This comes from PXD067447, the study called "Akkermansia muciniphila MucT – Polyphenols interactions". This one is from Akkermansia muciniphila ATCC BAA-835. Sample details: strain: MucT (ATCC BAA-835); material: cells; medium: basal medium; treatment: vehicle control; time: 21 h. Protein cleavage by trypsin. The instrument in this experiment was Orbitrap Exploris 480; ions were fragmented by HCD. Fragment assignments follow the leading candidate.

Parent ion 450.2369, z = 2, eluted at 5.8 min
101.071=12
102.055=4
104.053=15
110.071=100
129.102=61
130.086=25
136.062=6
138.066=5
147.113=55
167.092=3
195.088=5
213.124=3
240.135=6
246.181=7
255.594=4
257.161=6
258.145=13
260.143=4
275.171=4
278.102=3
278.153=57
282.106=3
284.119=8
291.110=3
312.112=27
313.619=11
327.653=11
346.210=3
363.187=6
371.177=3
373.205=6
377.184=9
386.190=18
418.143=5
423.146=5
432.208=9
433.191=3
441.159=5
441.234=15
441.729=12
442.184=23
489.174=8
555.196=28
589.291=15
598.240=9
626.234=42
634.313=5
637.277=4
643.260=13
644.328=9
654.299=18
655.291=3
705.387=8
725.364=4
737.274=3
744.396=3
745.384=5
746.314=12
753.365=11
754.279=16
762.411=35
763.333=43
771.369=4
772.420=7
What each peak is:
147.113 y1+ +K
246.181 y2+ +V
705.387 y6+
762.411 y7+ +G
195.088 b2+ +HG
654.299 b6+
327.653 b6++
753.365 b7+ +V
377.184 b7++
129.102 y1-H2O+
130.086 y1-NH3+
744.396 y7-H2O+
745.384 y7-NH3+
637.277 b6-NH3+
167.092 a2+
441.234 precursor-H2O++
441.729 precursor-NH3++
102.055 E immonium
110.071 H immonium
Interpretation: HGSRSEVK
How sure: strong, 95%
Chemical formula: C36H62N14O13 | Monoisotopic mass: 898.4621 Da | Mass error: -3.1 ppm | Matched intensity: 44% | Cleavages seen: 4 of 7 | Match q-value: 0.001 | Residues whose order the peaks leave open: S3-E6